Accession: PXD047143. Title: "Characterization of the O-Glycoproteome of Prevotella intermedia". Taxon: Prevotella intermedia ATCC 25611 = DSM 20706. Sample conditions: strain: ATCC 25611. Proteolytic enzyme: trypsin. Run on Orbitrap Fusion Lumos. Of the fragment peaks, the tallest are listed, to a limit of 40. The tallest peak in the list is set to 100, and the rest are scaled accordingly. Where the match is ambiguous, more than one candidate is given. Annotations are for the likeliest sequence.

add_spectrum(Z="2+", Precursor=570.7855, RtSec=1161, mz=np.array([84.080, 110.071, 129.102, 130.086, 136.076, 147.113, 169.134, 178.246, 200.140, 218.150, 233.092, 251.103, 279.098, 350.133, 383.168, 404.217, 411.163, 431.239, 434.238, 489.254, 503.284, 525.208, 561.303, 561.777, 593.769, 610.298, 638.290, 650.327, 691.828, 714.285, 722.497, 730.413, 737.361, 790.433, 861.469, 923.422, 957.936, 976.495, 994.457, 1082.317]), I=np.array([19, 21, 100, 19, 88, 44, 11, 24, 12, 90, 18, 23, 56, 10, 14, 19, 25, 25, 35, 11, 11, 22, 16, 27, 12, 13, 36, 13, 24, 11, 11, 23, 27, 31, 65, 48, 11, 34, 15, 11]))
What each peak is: 129.102 (y1-H2O); 218.150 (y2); 923.422 (b9); 147.113 (y1); 638.290 (b6); 434.238 (y8^2+); 737.361 (b7); 561.777 (prec-H2O^2+); 411.163 (b4); 730.413 (y7); 525.208 (b5); 110.071 (H immonium); 84.080 (K-NH3 immonium); 130.086 (y1-NH3); 404.217 (y4); 994.457 (b10); 383.168 (a4); 610.298 (a6); 200.140 (y2-H2O); 503.284 (y5)
Putative peptide: SGEHNIVADAK
Confidence: firm, 99%
Other possibilities: none
Modifications: none; Elemental formula: C47H77N15O18; Theoretical neutral mass: 1139.5571 Da; Cleavages seen: 7 of 10; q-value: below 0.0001; Measured neutral mass: 1139.556 Da
Probably co-isolated: YDAGEESIKK (2+, m/z 570.28): 279.098 (b2); 350.133 (b3); 790.433 (y7); 861.469 (y8); 976.495 (y9)